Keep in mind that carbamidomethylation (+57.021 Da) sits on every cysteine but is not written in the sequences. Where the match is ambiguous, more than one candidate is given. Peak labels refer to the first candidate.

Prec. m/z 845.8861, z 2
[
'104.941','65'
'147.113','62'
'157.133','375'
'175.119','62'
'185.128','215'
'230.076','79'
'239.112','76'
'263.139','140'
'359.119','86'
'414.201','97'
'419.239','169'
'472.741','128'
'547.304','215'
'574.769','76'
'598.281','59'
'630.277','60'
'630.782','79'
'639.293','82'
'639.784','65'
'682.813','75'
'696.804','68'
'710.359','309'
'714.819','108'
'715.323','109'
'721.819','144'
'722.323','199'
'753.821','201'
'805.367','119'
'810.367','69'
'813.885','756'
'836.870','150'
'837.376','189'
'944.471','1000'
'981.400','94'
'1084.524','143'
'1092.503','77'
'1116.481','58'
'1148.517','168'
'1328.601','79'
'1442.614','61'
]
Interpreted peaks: 944.47 y7, 813.89 p-CH4SO 2+, 157.13 a2, 710.36 y5, 185.13 b2, 547.30 y4, 753.82 y12 2+, 837.38 p-NH3 2+, 419.24 y3, 1148.52 y9, 836.87 p-H2O 2+, 1084.52 y9-CH4SO, 263.14 y2, 472.74 y7 2+, 715.32 b12 2+ isotope, 714.82 b12 2+, 414.20 b4, 981.40 b9, 359.12 NDE internal, 639.29 y10 2+, 230.08 ND internal, 630.78 y10-NH3 2+, 1328.60 y11-CH4SO, 574.77 y9 2+, 810.37 y13 2+, 696.80 y11 2+, 630.28 y10-H2O 2+
Best candidate: AINDEGM(ox)PHYQRPF
Confidence: 99%
Alternative assignments: none close
Mods: oxidation on M7 | Calculated monoisotopic mass: 1689.7569 Da | Precursor mass error: +0.4 ppm | Explained intensity: 82% | Bonds covered: 10 of 13 | Protein: Uncharacterized protein (Mp_5g00390, A0AAF6BDF6) | Taxon: Marchantia polymorpha | Measured neutral mass: 1689.758 Da | Residues the ladder does not order: G6-M7, P8-H9, P13-F14

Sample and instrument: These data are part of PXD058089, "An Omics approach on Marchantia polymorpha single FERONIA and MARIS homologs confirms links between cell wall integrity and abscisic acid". Source organism: Marchantia polymorpha. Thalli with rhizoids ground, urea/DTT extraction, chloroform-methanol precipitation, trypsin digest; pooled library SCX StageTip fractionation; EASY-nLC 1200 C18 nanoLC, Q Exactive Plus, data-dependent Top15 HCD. Peptides were generated by digestion with trypsin. Recorded with HCD fragmentation (instrument: Q Exactive Plus).